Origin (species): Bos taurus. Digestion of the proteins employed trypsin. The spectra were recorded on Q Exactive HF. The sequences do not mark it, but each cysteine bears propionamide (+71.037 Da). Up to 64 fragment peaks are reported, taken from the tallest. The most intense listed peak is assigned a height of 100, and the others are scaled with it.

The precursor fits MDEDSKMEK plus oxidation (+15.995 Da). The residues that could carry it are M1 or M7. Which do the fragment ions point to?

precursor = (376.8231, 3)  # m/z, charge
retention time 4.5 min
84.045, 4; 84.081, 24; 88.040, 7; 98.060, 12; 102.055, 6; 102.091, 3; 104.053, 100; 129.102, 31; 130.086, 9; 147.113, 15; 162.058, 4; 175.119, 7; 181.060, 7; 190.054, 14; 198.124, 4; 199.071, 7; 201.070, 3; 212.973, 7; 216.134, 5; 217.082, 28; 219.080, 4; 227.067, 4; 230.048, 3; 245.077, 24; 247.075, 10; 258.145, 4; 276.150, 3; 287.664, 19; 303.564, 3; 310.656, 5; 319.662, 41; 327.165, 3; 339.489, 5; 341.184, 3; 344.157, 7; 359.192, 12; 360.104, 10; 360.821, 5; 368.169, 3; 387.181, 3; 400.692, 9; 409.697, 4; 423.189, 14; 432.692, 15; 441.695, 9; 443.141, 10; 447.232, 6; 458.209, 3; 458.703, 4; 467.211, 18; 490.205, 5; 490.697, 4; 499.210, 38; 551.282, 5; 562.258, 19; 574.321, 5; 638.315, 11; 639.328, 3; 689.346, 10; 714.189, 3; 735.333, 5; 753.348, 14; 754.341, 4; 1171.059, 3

The ions y_5++ at 319.662, y_3 at 423.189 and y_8++ at 499.210 fit M7 and not M1. M7 bears the modification, and the peptide is MDEDSKM(+15.99)EK.

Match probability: 99%
Peak identities: {"147.113": "y_1", "276.150": "y_2", "423.189": "y_3", "551.282": "y_4", "638.315": "y_5", "319.662": "y_5++", "753.348": "y_6", "441.695": "y_7++", "499.210": "y_8++", "247.075": "b_2", "129.102": "y_1-H2O", "130.086": "y_1-NH3", "258.145": "y_2-H2O", "359.192": "y_3-CH4SO", "574.321": "y_5-CH4SO", "287.664": "y_5-CH4SO++", "310.656": "y_5-H2O++", "689.346": "y_6-CH4SO", "735.333": "y_6-H2O", "368.169": "y_6-H2O++", "409.697": "y_7-CH4SO++", "432.692": "y_7-H2O++", "467.211": "y_8-CH4SO++", "490.205": "y_8-H2O++", "490.697": "y_8-NH3++", "219.080": "a_2", "198.124": "internal SK-H2O", "216.134": "internal SK", "217.082": "internal DE-CO", "227.067": "internal DE-H2O", "245.077": "internal DE", "360.104": "internal DED", "84.045": "E-H2O immonium", "84.081": "K-NH3 immonium", "88.040": "D immonium", "102.055": "E immonium", "104.053": "M immonium"}